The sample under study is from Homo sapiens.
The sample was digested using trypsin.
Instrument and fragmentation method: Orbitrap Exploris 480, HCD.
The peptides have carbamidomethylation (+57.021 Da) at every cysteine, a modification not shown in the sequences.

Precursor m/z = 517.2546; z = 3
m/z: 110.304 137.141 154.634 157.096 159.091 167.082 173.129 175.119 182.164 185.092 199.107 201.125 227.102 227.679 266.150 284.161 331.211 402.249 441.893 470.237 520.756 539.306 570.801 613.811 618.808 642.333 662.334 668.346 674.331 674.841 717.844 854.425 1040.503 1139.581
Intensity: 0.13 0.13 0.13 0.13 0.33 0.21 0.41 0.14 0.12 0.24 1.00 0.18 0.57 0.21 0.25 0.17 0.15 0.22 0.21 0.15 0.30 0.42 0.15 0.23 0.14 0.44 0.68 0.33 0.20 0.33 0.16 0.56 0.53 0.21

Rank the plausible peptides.
PEPSVWWEHAGVR
Confidence: 99%

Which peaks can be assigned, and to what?
157.096,GV internal
159.091,immonium W
167.082,PS-H2O internal
175.119,y1
185.092,PS internal
199.107,a2
227.102,b2
266.150,PSV-H2O internal
284.161,PSV internal
331.211,y3
402.249,y4
441.893,y11+++
470.237,PSVW internal
520.756,y8++
539.306,y5
613.811,y10++
662.334,y11++
668.346,y6
717.844,y12-H2O++
854.425,y7
1040.503,y8
1139.581,y9